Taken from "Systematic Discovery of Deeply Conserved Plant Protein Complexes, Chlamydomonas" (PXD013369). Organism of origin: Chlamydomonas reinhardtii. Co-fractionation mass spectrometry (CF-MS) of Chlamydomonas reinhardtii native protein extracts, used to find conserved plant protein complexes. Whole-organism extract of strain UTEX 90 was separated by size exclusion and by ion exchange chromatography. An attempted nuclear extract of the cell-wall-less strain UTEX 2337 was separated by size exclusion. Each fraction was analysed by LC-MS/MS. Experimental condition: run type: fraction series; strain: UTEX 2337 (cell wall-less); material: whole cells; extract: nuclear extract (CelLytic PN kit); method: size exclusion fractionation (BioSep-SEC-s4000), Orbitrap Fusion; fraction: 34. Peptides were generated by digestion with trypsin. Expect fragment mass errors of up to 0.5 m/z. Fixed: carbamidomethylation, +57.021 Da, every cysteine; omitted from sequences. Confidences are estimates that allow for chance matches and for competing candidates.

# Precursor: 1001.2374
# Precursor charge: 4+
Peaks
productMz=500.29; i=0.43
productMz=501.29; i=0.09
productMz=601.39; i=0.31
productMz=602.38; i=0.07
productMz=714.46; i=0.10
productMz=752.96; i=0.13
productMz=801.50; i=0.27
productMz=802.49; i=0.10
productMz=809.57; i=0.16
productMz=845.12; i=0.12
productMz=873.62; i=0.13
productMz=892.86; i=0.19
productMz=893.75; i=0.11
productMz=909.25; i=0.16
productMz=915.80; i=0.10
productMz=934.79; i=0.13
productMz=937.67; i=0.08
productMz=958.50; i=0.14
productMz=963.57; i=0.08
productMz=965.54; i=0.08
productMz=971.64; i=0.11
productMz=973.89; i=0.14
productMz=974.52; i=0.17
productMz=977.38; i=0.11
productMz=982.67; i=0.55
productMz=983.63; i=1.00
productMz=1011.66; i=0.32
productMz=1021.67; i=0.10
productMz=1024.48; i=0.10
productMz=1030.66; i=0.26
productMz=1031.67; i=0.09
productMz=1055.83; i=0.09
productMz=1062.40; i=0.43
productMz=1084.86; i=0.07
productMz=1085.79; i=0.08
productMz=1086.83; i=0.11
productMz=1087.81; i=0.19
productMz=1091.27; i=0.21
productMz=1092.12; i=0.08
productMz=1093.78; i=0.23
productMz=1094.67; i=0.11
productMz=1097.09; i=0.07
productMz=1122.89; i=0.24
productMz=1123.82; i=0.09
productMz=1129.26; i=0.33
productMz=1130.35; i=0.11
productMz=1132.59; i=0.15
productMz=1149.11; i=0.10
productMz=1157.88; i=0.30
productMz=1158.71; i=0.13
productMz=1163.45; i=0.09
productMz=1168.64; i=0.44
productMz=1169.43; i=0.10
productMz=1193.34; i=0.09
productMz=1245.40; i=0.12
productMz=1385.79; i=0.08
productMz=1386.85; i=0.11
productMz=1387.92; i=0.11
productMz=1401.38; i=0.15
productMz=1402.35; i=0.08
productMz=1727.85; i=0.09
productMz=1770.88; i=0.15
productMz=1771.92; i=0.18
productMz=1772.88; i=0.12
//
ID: LAAGTIEEM(ox)EAWEGLAGAGDALANMAQLAESISLTPQQK
Chance of being right: 0.90
Mods: oxidation on M9; Formula: C171H277N45O61S2; Calculated monoisotopic mass: 4000.9398 Da; Matched intensity: 45%; Bond coverage: 15 of 38; Source protein: Uncharacterized protein (CHLRE_07g322800v5, A0A2K3DJ58); Residues: 116-154; Protein's organism: Chlamydomonas reinhardtii; Measured neutral mass: 4000.920 Da
Annotated peaks:
y(9)-H2O: 983.63
y(4): 500.29
y(22)^2: 1129.26
y(5): 601.39
y(23)^2: 1157.88
y(7): 801.50
b(21)^2: 1030.66
b(23)^2: 1122.89
y(21)^2: 1093.78
b(28)^2: 1401.38
b(11): 1132.59
b(17)^2: 873.62
b(25)^2: 1245.40
b(16)^2: 845.12
y(17)^2: 915.80
b(21)-H2O^2: 1021.67
y(6): 714.46
y(7) isotope: 802.49
y(24)^2: 1193.34
y(4) isotope: 501.29
b(17)-H2O: 1727.85
b(19)^2: 937.67
y(5) isotope: 602.38
y(21)-H2O^2: 1084.86